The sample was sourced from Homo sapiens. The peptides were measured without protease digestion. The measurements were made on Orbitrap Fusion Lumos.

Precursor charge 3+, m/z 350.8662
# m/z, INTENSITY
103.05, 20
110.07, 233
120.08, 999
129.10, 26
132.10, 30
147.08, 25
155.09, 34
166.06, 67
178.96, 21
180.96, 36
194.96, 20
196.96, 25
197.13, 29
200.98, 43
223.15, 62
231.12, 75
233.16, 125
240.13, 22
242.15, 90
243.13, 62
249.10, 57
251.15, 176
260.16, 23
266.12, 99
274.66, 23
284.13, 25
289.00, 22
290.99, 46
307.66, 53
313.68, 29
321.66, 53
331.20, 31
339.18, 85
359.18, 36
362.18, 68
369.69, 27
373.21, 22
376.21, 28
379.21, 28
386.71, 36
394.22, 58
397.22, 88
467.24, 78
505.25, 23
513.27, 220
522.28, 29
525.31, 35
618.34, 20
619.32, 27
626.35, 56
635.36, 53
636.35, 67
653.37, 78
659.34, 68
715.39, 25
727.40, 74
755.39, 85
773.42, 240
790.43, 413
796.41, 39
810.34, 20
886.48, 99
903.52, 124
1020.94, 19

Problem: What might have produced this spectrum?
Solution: FLHQKHQL
ID confidence: 99%

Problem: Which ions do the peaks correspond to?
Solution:
y1 +L: 132.10
y2 +Q: 260.16
y3 +H: 397.22
y4 +K: 525.31
y5 +Q: 653.37
y6 +H: 790.43
y7 +L: 903.52
y2-H2O: 242.15
y2-NH3: 243.13
y3-H2O: 379.21
y7-NH3: 886.48
b6-H2O: 773.42
a2: 233.16
internal LH-CO: 223.15
internal LH: 251.15
internal HQ: 266.12
internal HQK: 394.22
internal QKHQ: 522.28
imm H: 110.07
imm F: 120.08

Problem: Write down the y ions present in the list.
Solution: y1, y2, y3, y4, y5, y6 and y7.